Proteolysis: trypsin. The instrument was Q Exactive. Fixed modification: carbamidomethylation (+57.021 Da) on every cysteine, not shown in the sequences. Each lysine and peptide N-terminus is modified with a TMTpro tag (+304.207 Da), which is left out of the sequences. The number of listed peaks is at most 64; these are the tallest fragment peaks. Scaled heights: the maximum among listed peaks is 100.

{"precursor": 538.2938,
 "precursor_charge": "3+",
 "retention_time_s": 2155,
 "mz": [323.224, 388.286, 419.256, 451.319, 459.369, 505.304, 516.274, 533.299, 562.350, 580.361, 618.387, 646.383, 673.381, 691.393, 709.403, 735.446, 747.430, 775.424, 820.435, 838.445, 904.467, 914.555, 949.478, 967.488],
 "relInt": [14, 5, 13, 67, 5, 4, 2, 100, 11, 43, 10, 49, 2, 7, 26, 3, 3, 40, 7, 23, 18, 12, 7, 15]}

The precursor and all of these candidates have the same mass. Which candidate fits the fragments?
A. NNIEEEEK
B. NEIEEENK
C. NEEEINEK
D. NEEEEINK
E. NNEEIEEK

A; NNIEEEEK.

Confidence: high
Peak labels:
451.319  y1 +K
580.361  y2 +E
709.403  y3 +E
838.445  y4 +E
967.488  y5 +E
419.256  b1 +N
533.299  b2 +N
646.383  b3 +I
775.424  b4 +E
904.467  b5 +E
562.350  y2-H2O
691.393  y3-H2O
820.435  y4-H2O
949.478  y5-H2O
516.274  b2-NH3
505.304  a2
618.387  a3
747.430  a4